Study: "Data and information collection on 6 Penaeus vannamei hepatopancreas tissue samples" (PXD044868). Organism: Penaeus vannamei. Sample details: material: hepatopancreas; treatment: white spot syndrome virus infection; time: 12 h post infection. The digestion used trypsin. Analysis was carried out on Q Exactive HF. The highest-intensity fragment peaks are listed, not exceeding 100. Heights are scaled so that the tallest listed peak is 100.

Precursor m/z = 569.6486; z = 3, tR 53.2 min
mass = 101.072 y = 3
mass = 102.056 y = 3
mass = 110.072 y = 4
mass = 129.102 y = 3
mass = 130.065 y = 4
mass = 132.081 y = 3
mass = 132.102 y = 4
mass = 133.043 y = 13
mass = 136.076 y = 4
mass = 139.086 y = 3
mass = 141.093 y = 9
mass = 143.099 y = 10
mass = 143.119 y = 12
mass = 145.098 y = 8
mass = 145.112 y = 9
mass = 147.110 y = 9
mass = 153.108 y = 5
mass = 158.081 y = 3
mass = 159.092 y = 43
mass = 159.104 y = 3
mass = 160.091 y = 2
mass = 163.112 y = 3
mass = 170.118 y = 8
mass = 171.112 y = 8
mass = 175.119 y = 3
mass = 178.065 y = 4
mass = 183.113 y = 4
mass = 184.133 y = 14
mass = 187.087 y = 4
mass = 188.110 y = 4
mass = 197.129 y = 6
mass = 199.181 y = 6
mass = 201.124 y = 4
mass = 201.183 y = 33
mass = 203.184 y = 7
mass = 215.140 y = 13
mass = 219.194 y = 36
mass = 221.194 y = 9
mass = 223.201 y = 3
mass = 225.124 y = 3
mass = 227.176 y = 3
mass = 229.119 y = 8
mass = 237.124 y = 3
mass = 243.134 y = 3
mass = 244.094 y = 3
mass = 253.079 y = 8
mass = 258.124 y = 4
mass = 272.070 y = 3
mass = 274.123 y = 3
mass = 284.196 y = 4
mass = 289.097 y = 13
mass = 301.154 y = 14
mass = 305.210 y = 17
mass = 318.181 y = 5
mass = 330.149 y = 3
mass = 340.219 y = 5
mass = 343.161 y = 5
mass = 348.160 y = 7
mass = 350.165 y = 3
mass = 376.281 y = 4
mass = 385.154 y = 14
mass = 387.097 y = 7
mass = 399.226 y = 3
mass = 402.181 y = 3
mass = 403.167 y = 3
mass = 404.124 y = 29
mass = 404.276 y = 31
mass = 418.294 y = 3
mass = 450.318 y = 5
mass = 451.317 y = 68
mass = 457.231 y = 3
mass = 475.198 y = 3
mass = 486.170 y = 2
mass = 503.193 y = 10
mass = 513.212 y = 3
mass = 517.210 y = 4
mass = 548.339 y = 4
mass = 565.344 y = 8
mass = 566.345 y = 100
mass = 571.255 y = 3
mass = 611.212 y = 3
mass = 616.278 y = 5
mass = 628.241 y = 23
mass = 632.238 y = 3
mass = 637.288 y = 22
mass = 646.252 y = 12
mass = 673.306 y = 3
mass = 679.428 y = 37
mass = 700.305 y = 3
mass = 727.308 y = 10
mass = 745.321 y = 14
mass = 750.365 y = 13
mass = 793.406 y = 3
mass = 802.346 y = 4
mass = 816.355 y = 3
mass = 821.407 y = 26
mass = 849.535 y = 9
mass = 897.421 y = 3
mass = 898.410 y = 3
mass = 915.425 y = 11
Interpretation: EIC[+57.0215]QDVLGLLDK[+304.2054] [near certain]
Modifications: carbamidomethylation on C3 and an iTRAQ 8-plex tag on K12
Calculated monoisotopic mass: 1705.9227 Da
Matched intensity: 43%
Neutral mass: 1705.924 Da
Peak identities:
m/z 101.072: imm. Q
m/z 102.056: a(1)
m/z 133.043: imm. C(cam)
m/z 215.140: a(2)
m/z 225.124: b(2)-H2O
m/z 243.134: b(2)
m/z 284.196: int. LGL
m/z 340.219: y(3) 2+
m/z 343.161: int. QDV
m/z 385.154: b(3)-H2O
m/z 399.226: int. GLLD
m/z 402.181: int. IC[+57.0215]Q
m/z 403.167: b(3)
m/z 404.124: int. C[+57.0215]QD
m/z 451.317: y(1)
m/z 503.193: int. C[+57.0215]QDV
m/z 513.212: b(4)-H2O
m/z 517.210: int. IC[+57.0215]QD
m/z 548.339: y(2)-H2O
m/z 566.345: y(2)
m/z 628.241: b(5)-H2O
m/z 646.252: b(5)
m/z 679.428: y(3)
m/z 727.308: b(6)-H2O
m/z 745.321: b(6)
m/z 849.535: y(5)
m/z 897.421: b(8)-H2O
m/z 915.425: b(8)